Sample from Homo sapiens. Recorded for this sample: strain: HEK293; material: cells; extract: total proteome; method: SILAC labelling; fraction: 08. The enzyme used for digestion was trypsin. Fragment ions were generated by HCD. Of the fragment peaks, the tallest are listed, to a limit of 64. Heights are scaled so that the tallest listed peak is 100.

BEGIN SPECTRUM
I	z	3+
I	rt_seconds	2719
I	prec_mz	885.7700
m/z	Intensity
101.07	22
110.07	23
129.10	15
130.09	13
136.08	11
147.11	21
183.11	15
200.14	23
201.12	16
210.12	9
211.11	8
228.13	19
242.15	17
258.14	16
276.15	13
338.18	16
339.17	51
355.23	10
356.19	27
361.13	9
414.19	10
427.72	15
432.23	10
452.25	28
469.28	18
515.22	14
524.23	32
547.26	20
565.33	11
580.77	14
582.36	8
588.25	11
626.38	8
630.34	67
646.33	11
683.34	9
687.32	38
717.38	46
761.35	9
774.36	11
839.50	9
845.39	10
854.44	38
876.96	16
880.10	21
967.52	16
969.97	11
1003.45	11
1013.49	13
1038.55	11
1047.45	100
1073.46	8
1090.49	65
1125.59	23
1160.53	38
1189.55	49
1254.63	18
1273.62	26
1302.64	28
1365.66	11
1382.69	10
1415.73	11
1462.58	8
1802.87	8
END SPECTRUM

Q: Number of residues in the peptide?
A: It has 25 residues.

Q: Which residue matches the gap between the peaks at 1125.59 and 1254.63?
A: Gap of 129.04 observed, consistent with residue mass 129.04 for glutamate (E).

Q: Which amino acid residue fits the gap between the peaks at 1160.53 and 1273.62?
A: The match is leucine or isoleucine (L/I): gap 113.09, residue mass 113.08.

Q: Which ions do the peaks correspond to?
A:
y1 +K 147.11
y2 +E 276.15
y6 630.34
y7 +S 717.38
y8 +H 854.44
y8²⁺ 427.72
y9 +I 967.52
y10 +A 1038.55
y11 +S 1125.59
y12 +E 1254.63
y13 +Q 1382.69
b5 588.25
b6 +V 687.32
b7 +S 774.36
b8 +A 845.39
b10 +SD 1047.45
b10²⁺ 524.23
b11 +I 1160.53
b11²⁺ 580.77
b12 +L 1273.62
b18²⁺ 969.97
b19²⁺ +S 1013.49
y1-H2O 129.10
y1-NH3 130.09
y2-H2O 258.14
y13-NH3 1365.66
y13-NH3²⁺ 683.34
b8-H2O²⁺ 414.19
b10-H2O²⁺ 515.22
parent-NH3³⁺ 880.10
int. TV-H2O 183.11
int. TV 201.12
int. LQ 242.15
int. IHS 338.18
int. ILQ 355.23
int. SASD 361.13
Q immonium 101.07
H immonium 110.07

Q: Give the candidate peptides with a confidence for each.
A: C(+57.02)REAAVSASDILQESAIHSPGTVEK
Match probability: 99%

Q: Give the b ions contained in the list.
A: b5, b6, b7, b8, b10, b11, b12, b18 and b19.

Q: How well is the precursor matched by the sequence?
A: With a calculated m/z of 885.7729, the error comes to -3.3 ppm.

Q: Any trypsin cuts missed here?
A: 1 (after R2).